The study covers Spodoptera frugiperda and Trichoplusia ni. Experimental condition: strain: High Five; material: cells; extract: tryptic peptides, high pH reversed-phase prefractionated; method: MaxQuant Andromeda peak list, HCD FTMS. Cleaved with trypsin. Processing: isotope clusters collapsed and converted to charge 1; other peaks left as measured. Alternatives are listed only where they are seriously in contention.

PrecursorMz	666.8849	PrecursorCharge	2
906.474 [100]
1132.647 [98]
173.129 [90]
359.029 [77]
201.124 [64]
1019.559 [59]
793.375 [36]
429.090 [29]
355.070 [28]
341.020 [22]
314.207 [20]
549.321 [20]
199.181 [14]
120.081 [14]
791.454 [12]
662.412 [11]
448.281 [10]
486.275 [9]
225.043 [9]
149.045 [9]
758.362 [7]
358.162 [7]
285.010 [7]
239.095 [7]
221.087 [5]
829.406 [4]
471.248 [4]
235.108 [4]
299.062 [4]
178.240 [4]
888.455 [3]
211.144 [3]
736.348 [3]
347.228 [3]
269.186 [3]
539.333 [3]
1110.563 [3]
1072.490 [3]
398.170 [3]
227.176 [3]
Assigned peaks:
* 347.23 = y3 +SLK
* 448.28 = y4 +T
* 549.32 = y5 +T
* 662.41 = y6 +I
* 791.45 = y7 +E
* 906.47 = y8 +D
* 1019.56 = y9 +L
* 1132.65 = y10 +L
* 201.12 = b2 +TV
* 314.21 = b3 +L
* 888.46 = y8-H2O
* 173.13 = a2
* 199.18 = LL-CO internal
* 227.18 = LL internal
* 358.16 = LDE internal
* 471.25 = LLDE internal
Matches:
#1 TVLLDEITTSLK	99%
Modifications: none
Formula: C59H105N13O21
Theoretical neutral mass: 1331.7548 Da
Precursor mass error: +0.3 ppm
Share of listed intensity explained: 64%
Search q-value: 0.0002
Residues the ladder does not order: T1-V2, S10-K12